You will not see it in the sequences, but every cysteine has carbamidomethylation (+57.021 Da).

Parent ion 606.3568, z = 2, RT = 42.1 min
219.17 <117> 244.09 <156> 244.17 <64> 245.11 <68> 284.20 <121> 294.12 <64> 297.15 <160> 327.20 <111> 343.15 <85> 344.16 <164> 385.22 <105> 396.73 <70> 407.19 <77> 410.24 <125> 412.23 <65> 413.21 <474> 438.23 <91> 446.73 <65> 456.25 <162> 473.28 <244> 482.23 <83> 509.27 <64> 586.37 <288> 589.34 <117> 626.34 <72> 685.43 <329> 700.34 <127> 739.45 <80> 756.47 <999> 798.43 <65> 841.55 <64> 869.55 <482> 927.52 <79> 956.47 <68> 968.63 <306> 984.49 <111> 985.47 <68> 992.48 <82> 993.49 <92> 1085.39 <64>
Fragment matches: {"b2": 244.09, "int VLA": 284.20, "int NVL": 327.20, "y3-NH3": 385.22, "b4-H2O": 438.23, "b4": 456.25, "y4": 473.28, "y5": 586.37, "y6": 685.43, "y7": 756.47, "y8": 869.55, "y9": 968.63}
Best hit: ENVLAVLANIR [high]
PTMs: none
Precursor error: -3.6 ppm
Share of listed intensity explained: 54%
Backbone bonds with an ion: 6 of 10
From protein: Cochlin (Coch, Q62507)
Location: 430-440
Protein's organism: Mus musculus
Measured neutral mass: 1210.699 Da
Order not fixed by the main ion series: E1-N2, A8-R11

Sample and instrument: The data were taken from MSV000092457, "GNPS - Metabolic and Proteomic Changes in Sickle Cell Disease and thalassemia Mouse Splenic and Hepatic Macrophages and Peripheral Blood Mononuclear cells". Source organism: Mus musculus. Cleavage enzyme: trypsin. Instrument = timsTOF Pro 2.